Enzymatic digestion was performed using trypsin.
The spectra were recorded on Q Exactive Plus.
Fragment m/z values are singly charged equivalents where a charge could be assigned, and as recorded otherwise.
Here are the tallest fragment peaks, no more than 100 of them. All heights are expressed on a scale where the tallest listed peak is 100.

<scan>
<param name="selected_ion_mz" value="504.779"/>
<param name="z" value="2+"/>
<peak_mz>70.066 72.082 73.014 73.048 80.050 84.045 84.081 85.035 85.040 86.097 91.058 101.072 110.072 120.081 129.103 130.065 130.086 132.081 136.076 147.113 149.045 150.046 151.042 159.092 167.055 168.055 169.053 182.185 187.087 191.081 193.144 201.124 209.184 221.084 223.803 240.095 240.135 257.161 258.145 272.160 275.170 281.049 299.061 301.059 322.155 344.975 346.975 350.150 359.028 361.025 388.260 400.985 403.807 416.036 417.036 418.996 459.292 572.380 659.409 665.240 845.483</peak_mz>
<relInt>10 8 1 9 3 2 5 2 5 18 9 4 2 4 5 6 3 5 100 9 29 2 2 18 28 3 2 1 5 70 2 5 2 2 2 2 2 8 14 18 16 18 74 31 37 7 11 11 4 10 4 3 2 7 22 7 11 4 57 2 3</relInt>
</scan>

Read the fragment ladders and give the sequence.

The precursor appears at m/z 504.779 with charge 2+; its neutral mass is 1007.543 Da.

From the C-terminus, the y series, with water plus one proton (19.018) as its origin:
y1 147.113: +128.095 = K
y2 275.170: +128.057 = Q
y3 388.260: +113.090 = L/I
y4 459.292: +71.032 = A
y5 572.380: +113.088 = L/I
y6 659.409: +87.029 = S
y7 845.483: +186.074 = W
How far from the last y ion to MH+? 163.07 = Y

The peptide YWSLALQK is the match, with a theoretical mass of 1007.544 Da. These steps cannot tell L from I.

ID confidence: 99%
Peak labels: {"imm(Q-NH3)": 84.045, "imm(K-NH3)": 84.081, "imm(L/I)": 86.097, "imm(Q)": 101.072, "y1-H2O": 129.103, "y1-NH3": 130.086, "imm(Y)": 136.076, "y1": 147.113, "imm(W)": 159.092, "y2-H2O": 257.161, "y2-NH3": 258.145, "SLA internal": 272.160, "y2": 275.170, "a2": 322.155, "b2": 350.150, "y3": 388.260, "y4": 459.292, "y5": 572.380, "y6": 659.409, "y7": 845.483}